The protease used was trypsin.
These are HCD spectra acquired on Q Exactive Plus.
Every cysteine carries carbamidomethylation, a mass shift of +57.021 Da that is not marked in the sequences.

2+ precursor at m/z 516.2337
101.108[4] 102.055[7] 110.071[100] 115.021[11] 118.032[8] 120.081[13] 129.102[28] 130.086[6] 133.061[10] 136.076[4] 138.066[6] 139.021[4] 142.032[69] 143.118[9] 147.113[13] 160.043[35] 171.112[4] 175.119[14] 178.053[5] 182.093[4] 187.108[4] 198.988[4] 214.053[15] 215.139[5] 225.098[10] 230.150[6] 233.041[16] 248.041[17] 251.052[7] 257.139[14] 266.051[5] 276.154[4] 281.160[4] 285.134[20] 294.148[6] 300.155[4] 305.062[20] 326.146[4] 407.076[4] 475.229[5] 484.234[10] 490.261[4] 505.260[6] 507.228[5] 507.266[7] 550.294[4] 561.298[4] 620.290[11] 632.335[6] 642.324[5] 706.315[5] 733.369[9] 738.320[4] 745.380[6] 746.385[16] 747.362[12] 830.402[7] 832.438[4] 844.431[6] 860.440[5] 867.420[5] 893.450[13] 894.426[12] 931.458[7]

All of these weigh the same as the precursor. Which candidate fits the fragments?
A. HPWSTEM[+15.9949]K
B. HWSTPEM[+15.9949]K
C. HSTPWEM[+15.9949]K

The answer is C. Count of matched b and y ions: 3 for A, 3 for B and 5 for C.

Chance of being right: 0.95
Explained peaks: 101.108 [immonium K]; 102.055 [immonium E]; 110.071 [immonium H]; 129.102 [y1-H2O]; 130.086 [y1-NH3]; 147.113 [y1]; 225.098 [b2]; 230.150 [y2-CH4SO]; 294.148 [y2]; 326.146 [b3]; 484.234 [prec-CH4SO++]; 507.228 [prec-H2O++]; 642.324 [y5-CH4SO]; 738.320 [b6]; 830.402 [y7-CH4SO]